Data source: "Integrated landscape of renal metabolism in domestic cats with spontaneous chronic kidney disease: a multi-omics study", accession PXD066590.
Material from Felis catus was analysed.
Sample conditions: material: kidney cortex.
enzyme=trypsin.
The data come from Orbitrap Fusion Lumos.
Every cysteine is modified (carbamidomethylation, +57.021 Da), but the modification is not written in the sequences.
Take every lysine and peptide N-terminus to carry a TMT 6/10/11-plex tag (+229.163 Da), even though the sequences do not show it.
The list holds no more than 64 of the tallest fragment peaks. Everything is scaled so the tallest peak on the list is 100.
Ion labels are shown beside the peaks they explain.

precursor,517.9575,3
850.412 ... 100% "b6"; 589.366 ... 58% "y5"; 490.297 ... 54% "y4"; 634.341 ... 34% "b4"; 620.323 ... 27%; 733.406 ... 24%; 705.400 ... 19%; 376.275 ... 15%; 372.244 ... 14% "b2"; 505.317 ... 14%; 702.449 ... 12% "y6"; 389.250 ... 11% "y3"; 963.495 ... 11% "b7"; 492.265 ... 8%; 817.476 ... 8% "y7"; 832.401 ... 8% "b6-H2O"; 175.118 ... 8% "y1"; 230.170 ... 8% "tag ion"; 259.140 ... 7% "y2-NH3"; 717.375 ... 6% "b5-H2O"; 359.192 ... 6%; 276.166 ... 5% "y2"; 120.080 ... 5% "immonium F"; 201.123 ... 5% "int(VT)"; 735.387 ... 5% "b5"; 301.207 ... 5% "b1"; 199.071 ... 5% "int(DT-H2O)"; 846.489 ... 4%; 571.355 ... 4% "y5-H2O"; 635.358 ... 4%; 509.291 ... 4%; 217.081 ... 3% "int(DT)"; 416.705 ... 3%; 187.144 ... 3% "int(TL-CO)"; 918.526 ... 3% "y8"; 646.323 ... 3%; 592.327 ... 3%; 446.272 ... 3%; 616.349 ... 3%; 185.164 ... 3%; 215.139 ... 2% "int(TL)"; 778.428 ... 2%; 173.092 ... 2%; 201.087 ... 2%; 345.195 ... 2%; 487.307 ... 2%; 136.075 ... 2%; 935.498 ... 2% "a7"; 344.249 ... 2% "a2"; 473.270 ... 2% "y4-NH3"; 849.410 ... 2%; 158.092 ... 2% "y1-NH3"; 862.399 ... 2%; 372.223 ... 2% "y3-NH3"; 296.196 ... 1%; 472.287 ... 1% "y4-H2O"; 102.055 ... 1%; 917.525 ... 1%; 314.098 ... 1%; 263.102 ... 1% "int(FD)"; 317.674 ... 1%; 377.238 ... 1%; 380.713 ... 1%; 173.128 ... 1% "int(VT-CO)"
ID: AAFDTDIVTLTR, 99%
Theoretical neutral mass: 1550.8507 Da
Precursor mass error: -0.0 ppm
Intensity explained: 71%
Cleavages seen: 10 of 11
Protein: Fructose-1,6-bisphosphatase 1 (FBP1, A0ABI7WF20)
Residues: 5-16
Apparently also in the isolation window: FDQLLAEEK/3 at m/z 517.63, with y1 376.28, b2 492.27, y2 505.32, b3 620.32, y4 705.40, b4 733.41, b5 846.49, b6 917.53